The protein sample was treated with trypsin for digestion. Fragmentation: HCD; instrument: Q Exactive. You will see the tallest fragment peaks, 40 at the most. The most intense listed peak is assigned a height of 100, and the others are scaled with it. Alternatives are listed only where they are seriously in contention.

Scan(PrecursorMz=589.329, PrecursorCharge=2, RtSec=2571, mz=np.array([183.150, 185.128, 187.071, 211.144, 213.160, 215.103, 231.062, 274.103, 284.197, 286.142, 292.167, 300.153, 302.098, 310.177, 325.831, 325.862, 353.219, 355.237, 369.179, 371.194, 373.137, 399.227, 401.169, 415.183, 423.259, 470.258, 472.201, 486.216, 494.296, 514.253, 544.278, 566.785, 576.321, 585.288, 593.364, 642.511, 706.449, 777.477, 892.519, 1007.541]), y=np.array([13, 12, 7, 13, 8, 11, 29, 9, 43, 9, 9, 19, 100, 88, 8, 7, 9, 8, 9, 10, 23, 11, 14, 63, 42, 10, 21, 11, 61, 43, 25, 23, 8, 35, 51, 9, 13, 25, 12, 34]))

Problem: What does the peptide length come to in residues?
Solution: 11 amino acid residues.

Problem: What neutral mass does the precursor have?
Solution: First m/z − 1.00728, then × 2: 1176.643 Da.

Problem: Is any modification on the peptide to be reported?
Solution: No, there is none to report.

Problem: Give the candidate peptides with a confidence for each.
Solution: AVDDAIVALYK
Confidence: 0.99

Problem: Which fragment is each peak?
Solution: int. DDA = 302.098 | y2 = 310.177 | int. DDAI = 415.183 | y4 = 494.296 | y5 = 593.364 | int. AIV = 284.197 | y3 = 423.259 | b6 = 585.288 | y9 = 1007.541 | int. DD = 231.062 | y7 = 777.477 | b5 = 472.201 | int. DAI = 300.153 | b4 = 401.169 | y6 = 706.449 | int. AI = 185.128 | y8 = 892.519 | int. DAIV = 399.227 | int. VD = 215.103 | b3 = 286.142 | y2-H2O = 292.167 | int. IV = 213.160 | int. DA = 187.071

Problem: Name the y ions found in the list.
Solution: y2, y3, y4, y5, y6, y7, y8 and y9.

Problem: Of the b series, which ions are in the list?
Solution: b3, b4, b5 and b6.

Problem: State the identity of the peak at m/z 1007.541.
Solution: m/z 1007.541 is identified as y9, representing the last 9 residues (DDAIVALYK), charge 1+.

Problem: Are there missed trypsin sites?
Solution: Zero.